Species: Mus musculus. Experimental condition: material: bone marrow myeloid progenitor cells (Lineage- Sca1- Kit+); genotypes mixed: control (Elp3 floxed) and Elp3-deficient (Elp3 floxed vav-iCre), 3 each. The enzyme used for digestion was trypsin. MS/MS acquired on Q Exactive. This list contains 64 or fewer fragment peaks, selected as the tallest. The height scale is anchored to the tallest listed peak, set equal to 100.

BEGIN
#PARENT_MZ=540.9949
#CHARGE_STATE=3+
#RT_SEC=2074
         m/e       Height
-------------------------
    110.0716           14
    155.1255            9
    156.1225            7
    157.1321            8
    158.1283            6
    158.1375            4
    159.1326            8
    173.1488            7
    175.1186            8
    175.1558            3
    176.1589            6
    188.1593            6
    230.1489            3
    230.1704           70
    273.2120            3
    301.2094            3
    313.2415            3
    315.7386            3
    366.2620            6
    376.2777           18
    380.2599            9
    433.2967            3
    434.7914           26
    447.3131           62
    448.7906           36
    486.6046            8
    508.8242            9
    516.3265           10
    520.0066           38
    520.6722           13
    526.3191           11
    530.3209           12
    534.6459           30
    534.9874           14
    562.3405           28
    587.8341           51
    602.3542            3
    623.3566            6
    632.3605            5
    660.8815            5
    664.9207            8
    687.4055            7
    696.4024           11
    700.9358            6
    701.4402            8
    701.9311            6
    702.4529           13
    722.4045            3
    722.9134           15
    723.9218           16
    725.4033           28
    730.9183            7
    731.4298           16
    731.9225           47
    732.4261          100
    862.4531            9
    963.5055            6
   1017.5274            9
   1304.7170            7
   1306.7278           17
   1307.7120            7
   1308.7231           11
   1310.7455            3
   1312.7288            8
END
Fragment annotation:
- imm(H), 110.0716
- intact tag, 230.1704
- a(1)+, 273.2120
- b(1)+, 301.2094
- y(1)+, 376.2777
- b(3)++, 380.2599
- y(2)+, 447.3131
- b(4)++, 448.7906
- b(5)++, 530.3209
- precursor-H2O+++, 534.9874
- y(3)+, 562.3405
- b(6)++, 587.8341
- b(7)++, 623.3566
- y(7)++, 660.8815
- y(4)+, 725.4033
- y(5)+, 862.4531
- y(6)+, 963.5055
Candidates, best first: {"(tmt)-AK(tmt)THYDAK(tmt)": "99%"}
PTMs: a TMT 6/10/11-plex tag on the N-terminus, a TMT 6/10/11-plex tag on K2 and a TMT 6/10/11-plex tag on K8
Elemental formula: C65[13C]12H124N15[15N]3O19
Monoisotopic mass: 1619.9604 Da
Precursor mass error: +1.5 ppm
Explained intensity: 40%
Bonds covered: 7 of 7
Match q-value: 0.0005
Protein match: Nuclear mitotic apparatus protein 1 (Numa1, E9Q7G0)
Organism: Mus musculus
Neutral mass: 1619.963 Da